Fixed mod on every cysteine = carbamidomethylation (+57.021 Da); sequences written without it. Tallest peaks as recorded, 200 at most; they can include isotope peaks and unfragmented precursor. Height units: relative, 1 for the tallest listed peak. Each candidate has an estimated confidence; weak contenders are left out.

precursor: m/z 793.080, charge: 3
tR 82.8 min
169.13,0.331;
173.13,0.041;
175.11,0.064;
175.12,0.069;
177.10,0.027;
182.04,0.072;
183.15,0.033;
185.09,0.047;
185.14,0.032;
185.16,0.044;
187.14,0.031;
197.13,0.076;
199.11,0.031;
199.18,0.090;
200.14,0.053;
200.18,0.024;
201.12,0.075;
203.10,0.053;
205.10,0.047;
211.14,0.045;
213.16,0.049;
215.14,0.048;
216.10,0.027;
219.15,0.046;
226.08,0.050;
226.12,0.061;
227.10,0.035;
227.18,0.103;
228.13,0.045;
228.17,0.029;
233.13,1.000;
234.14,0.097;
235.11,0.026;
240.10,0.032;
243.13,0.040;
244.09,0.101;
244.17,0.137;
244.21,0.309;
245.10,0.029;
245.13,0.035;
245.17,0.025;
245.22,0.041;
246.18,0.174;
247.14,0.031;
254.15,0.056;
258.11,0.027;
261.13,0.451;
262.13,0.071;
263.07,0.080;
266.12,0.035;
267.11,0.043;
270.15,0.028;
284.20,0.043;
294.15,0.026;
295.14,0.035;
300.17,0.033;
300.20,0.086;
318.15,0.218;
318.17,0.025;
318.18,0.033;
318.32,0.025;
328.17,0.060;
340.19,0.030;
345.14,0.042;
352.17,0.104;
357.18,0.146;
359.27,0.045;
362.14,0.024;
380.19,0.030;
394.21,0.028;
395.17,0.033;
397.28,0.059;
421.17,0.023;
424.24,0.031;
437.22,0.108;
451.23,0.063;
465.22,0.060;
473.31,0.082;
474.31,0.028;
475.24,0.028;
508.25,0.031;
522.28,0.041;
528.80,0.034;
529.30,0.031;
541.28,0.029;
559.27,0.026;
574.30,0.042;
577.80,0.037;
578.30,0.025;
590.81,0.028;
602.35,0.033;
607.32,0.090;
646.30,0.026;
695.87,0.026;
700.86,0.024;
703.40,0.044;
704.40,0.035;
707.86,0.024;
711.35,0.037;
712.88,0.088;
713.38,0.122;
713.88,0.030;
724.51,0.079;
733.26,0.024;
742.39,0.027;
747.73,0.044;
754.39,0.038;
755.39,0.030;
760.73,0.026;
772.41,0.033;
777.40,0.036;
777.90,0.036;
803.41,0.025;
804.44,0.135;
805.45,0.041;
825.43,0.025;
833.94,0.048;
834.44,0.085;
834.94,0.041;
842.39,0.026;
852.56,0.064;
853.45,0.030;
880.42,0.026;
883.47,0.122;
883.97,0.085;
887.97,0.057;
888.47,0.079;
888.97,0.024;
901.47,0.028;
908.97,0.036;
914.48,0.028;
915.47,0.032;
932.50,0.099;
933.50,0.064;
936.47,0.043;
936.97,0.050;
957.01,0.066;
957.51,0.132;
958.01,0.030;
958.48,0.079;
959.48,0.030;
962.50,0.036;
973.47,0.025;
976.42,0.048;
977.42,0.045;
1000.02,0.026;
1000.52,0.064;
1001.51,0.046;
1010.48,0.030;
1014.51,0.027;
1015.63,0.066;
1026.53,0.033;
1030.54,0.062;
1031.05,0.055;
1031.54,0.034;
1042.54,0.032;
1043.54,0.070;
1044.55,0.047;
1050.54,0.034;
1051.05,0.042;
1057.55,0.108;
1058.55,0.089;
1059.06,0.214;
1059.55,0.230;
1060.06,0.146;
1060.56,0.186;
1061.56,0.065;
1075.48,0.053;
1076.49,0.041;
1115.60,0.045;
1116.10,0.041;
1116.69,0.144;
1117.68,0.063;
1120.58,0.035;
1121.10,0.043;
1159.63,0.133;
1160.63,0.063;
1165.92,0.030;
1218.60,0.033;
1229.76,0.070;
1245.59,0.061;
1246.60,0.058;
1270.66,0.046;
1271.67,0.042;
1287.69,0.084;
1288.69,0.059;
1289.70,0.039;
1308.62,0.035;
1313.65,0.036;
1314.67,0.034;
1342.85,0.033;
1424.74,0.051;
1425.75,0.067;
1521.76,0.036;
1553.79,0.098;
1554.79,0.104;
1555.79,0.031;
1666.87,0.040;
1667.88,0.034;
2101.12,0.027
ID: M[Oxidation]LGFFVIEHQVQQTTENIVK
Match confidence: confident, 99%
Modifications: oxidation on M1 | Chemical formula: C107H169N27O32S | Matched intensity: 59% | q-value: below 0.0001 | Protein's organism: Entamoeba histolytica | Observed mass: 2376.218 Da
Peak identities: 175.11 is internal TT-CO, 177.10 is internal GF-CO, 185.09 is internal TT-H2O, 185.16 is internal VI-CO, 197.13 is b2-CH4SO, 200.14 is internal QV-CO, 203.10 is internal TT, 205.10 is internal GF, 213.16 is internal VI, 215.14 is internal IE-CO, 216.10 is internal EN-CO, 219.15 is internal FV-CO, 226.08 is internal EN-H2O, 228.13 is internal QV, 228.17 is y2-H2O, 233.13 is a2, 234.14 is a2 iso1, 243.13 is internal IE, 244.09 is internal EN, 245.10 is internal EN iso1, 246.18 is y2, 247.14 is internal FV, 254.15 is b3-CH4SO, 261.13 is b2, 262.13 is b2 iso1, 266.12 is internal HQ, 267.11 is internal EH, 295.14 is internal FF, 318.15 is b3, 318.18 is internal LGF, 345.14 is internal TEN, 352.17 is internal GFF, 357.18 is internal ENI, 359.27 is y3, 380.19 is internal IEH, 394.21 is y7-NH3^2, 395.17 is internal EHQ, 437.22 is a4, 451.23 is internal GFFV, 465.22 is b4, 473.31 is y4, 474.31 is y4 iso1, 508.25 is internal IEHQ, 602.35 is y5, 703.40 is y6, 704.40 is y6 iso1, 711.35 is b6, 712.88 is y12^2, 713.38 is y12^2 iso1, 713.88 is y12^2 iso2, 777.40 is y13^2, 777.90 is y13^2 iso1, 804.44 is y7, 805.45 is y7 iso1, 825.43 is y14-NH3^2, 833.94 is y14^2, 834.44 is y14^2 iso1, 834.94 is y14^2 iso2, 883.47 is y15^2, 883.97 is y15^2 iso1, 915.47 is y8-NH3, 932.50 is y8, 933.50 is y8 iso1, 957.01 is y16^2, 957.51 is y16^2 iso1, 958.01 is y16^2 iso2, 1030.54 is y17^2, 1031.05 is y17^2 iso1, 1042.54 is y9-H2O, 1043.54 is y9-NH3, 1044.55 is y9-NH3 iso1, 1050.54 is y18-NH3^2, 1051.05 is y18-NH3^2 iso1, 1059.06 is y18^2, 1059.55 is y18^2 iso1, 1060.06 is y18^2 iso2, 1060.56 is y18^2 iso3, 1115.60 is y19^2, 1116.10 is y19^2 iso1, 1159.63 is y10, 1160.63 is y10 iso1, 1218.60 is b10, 1270.66 is y11-NH3, 1271.67 is y11-NH3 iso1, 1287.69 is y11, 1288.69 is y11 iso1, 1289.70 is y11 iso2, 1424.74 is y12, 1425.75 is y12 iso1, 1553.79 is y13, 1554.79 is y13 iso1, 1555.79 is y13 iso2, 1666.87 is y14, 1667.88 is y14 iso1
Apparently also in the isolation window: LLIGLVEACWADPK (2+, m/z 792.93): 227.18 is b2, 244.17 is y2, 397.28 is b4, 976.42 is y8, 1075.48 is y9, 1245.59 is y11

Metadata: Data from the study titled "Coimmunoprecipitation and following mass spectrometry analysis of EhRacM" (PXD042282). The specimen is from Entamoeba histolytica HM-1:IMSS. The sample: strain: HM-1:IMSS; material: trophozoites; genotype: empty vector (pEhEx-HA mock); treatment: DSP crosslinking; medium: BIS medium; extract: anti-HA co-immunoprecipitation eluate. enzyme=trypsin. Spectrometer: Orbitrap Fusion Lumos.